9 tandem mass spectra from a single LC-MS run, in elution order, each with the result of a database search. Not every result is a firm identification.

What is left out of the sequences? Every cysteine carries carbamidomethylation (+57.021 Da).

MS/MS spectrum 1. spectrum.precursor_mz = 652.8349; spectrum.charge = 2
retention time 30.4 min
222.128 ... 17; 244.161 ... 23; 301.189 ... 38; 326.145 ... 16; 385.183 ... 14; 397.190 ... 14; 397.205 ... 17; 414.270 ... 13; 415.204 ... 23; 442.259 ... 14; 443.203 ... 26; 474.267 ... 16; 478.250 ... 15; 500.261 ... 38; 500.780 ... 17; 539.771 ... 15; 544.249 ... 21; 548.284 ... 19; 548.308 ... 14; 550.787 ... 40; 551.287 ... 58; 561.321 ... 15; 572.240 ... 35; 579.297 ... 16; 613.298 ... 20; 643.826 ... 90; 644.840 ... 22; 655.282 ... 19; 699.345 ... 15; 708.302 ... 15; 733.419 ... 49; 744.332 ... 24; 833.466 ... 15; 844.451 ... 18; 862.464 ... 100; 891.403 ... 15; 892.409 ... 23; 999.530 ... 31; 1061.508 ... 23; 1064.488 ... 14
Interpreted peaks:
mz,ion
301.189,y3
414.270,y4
415.204,a4
443.203,b4
500.261,y9++
544.249,a5
550.787,y10++
572.240,b5
579.297,y11++
643.826,prec-H2O++
655.282,b6-H2O
733.419,y7
744.332,b7
844.451,y8-H2O
862.464,y8
891.403,b8
999.530,y9
1061.508,b10
Proposed sequence: FGTHETAFLGPK (prob. 99%)
Calculated mass: 1303.6561 Da

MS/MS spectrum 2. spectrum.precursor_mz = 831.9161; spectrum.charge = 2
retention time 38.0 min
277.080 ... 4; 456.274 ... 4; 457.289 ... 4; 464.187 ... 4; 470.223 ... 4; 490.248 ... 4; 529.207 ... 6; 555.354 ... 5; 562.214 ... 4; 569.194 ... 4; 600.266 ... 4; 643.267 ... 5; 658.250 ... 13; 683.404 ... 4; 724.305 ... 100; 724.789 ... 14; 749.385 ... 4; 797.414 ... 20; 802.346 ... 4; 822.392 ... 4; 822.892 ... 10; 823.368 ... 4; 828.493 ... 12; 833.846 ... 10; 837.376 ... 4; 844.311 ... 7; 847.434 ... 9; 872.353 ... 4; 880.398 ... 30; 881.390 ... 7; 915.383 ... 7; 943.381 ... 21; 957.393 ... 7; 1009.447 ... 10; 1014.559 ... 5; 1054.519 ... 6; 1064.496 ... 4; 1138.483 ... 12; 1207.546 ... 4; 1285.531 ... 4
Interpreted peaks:
mz,ion
456.274,b4
490.248,y4
555.354,b5
683.404,b6
1207.546,y10
Proposed sequence: KDIVVQETMEDIDK (prob. 70%)

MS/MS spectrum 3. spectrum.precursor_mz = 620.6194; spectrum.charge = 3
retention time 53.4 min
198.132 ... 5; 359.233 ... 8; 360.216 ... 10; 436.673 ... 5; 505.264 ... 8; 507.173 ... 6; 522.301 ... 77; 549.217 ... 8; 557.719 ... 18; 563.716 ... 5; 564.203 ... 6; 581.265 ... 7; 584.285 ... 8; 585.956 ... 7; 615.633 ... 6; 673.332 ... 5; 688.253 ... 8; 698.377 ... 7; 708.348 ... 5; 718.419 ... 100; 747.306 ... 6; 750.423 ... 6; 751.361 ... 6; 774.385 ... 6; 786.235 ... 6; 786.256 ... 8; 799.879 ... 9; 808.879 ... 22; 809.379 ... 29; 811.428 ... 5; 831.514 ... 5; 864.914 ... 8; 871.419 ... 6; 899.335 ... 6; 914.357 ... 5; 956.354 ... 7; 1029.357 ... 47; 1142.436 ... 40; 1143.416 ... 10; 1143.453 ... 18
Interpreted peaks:
mz,ion
522.301,y4
718.419,y6
751.361,y13++
799.879,y14-H2O++
808.879,y14++
809.379,y14++ iso1
831.514,y7
1029.357,b9
1142.436,b10
Proposed sequence: GWDSSHEDDLPVYLAR (prob. 90%)
Calculated mass: 1858.8486 Da
Protein match: Isoform LCRMP-4 of Dihydropyrimidinase-related protein 3 (DPYSL3, Q14195-2)

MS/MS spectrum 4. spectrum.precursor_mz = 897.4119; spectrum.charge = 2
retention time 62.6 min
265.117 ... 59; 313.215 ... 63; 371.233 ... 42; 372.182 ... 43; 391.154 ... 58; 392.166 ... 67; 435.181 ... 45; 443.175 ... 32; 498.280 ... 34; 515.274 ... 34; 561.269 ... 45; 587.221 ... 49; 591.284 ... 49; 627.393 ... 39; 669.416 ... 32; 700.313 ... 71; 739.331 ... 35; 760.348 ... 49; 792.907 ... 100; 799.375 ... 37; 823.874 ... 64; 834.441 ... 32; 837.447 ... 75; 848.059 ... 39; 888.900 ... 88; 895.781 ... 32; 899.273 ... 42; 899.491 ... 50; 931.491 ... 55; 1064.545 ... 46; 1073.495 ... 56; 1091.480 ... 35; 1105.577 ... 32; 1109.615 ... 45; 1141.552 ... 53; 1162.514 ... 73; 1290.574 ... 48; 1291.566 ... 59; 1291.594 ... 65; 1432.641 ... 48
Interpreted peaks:
mz,ion
391.154,b3
561.269,b5
587.221,y5
700.313,y6
799.375,y7
823.874,y15++
888.900,prec-NH3++
1091.480,y9
1162.514,y10
1290.574,y12
Proposed sequence: FQDLGAAYEVLSDSEK and a sodium ion in place of a proton (+21.982 Da), position not fixed by the fragments (prob. 90%)
Protein match: DnaJ homolog subfamily B member 11 (DNAJB11, Q9UBS4)

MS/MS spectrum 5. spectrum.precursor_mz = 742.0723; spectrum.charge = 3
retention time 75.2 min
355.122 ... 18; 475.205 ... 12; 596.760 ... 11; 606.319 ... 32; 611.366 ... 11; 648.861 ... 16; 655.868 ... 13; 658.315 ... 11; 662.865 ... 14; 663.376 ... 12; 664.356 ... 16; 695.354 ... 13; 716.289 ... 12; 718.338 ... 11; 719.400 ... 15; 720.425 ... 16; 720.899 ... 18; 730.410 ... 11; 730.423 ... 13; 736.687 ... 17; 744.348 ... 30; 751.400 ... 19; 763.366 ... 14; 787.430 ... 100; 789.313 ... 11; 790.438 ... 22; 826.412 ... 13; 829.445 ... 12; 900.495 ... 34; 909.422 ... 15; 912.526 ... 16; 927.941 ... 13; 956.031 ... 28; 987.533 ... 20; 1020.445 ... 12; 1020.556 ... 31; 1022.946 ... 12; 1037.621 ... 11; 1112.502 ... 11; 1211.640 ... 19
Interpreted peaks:
mz,ion
606.319,b11++
662.865,b12++
719.400,b13++
730.410,y7
787.430,y8
912.526,y17++
956.031,y18++
1020.556,y19++
1211.640,b11
Proposed sequence: ALESPERPFLAILGGAK(ac)VADK (prob. 20%); ALESPERPFLAILGGAKVADK(ac) (prob. 15%)
The site of the modification is ambiguous.

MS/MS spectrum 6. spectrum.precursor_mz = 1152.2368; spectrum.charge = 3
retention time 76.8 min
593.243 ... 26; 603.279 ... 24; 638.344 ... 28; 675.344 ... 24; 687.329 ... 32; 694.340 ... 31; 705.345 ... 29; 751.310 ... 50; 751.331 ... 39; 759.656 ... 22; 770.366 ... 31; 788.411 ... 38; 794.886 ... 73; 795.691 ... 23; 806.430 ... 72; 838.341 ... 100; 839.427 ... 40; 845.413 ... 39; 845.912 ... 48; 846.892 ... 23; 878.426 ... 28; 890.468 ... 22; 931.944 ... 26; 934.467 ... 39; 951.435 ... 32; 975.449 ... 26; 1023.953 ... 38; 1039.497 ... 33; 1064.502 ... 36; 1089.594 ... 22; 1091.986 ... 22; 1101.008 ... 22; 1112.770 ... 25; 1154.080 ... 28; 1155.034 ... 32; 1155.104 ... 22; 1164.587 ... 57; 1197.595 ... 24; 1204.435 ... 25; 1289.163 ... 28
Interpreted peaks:
mz,ion
593.243,y5
751.310,y7
788.411,b7-H2O
794.886,y16++
806.430,b7
838.341,y8
845.413,y17++
845.912,y17++ iso1
951.435,y9
1064.502,y10
Proposed sequence: LSESYLITTDAAGSIATATPDGGVVLISGTGSNCR (prob. 60%)

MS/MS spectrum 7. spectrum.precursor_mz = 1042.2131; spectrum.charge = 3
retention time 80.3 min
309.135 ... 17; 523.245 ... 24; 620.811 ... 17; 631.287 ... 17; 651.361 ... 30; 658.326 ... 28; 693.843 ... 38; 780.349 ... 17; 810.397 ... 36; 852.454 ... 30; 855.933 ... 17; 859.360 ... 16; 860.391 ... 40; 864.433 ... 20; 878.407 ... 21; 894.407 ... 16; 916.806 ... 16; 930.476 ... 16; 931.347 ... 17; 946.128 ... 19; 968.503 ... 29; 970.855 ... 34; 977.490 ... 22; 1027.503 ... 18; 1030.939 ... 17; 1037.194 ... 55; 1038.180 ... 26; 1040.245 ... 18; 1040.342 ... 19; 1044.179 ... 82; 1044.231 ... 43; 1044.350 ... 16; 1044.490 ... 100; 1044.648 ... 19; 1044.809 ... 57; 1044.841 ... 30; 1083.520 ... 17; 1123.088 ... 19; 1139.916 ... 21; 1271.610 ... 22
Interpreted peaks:
mz,ion
523.245,y4
968.503,y16-H2O++
970.855,y24+++
977.490,y16++
Proposed sequence: VDYKPNLDLLEQQHQLIQEALIFDNK (prob. 25%)

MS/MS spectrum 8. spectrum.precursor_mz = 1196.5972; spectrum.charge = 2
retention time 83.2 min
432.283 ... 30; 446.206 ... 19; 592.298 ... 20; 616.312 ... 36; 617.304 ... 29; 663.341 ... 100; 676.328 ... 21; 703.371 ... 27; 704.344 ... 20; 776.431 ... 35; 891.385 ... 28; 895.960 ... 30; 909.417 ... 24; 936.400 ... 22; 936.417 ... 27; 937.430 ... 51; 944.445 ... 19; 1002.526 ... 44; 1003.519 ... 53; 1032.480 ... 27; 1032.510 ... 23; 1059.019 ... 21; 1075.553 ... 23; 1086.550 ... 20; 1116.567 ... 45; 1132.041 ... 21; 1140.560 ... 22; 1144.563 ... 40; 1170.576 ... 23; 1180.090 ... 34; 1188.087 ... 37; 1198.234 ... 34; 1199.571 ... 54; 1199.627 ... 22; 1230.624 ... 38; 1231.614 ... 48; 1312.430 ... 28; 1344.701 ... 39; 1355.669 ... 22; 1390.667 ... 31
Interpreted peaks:
mz,ion
432.283,y4
446.206,internal-LACT
663.341,y6
776.431,y7
936.417,b7
1002.526,y9
1116.567,y10
1144.563,b9-H2O
1188.087,prec-NH3++
1230.624,y11
1390.667,b11
Proposed sequence: FSVFYYEILNNPELACTLAK (prob. 90%)
Calculated mass: 2391.1821 Da
Protein match: 14-3-3 protein theta (YWHAQ, P27348)

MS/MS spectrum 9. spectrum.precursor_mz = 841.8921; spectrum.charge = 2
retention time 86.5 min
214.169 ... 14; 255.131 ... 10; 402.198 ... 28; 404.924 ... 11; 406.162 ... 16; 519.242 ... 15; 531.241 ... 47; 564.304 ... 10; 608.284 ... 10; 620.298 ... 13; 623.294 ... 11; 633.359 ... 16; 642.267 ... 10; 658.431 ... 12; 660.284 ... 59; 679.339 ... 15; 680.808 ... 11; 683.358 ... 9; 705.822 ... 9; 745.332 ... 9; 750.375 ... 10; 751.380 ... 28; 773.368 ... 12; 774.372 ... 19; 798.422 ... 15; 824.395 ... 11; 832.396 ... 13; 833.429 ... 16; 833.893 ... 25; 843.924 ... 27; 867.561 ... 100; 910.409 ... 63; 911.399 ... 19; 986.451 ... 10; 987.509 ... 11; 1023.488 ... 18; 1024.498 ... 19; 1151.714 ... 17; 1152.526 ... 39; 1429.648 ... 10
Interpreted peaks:
mz,ion
255.131,b2
402.198,b3
406.162,internal-EFE
519.242,internal-FEEL
531.241,b4
564.304,y4
642.267,b5-H2O
660.284,b5
679.339,y5
705.822,y11-H2O++
750.375,y6
773.368,b6
910.409,y7
1023.488,y8
1024.498,y8 iso1
1152.526,y9
Proposed sequence: (+26)-VEFEELCADLFER (prob. 90%)
Calculated mass: 1681.7658 Da
Protein match: Hypoxia up-regulated protein 1 (HYOU1, Q9Y4L1)

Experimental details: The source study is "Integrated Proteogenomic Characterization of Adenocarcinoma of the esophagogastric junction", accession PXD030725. Taxon: Homo sapiens. Experimental condition: material: esophagogastric junction tissue. Enzymatic digestion was performed using trypsin. Acquired on autoflex.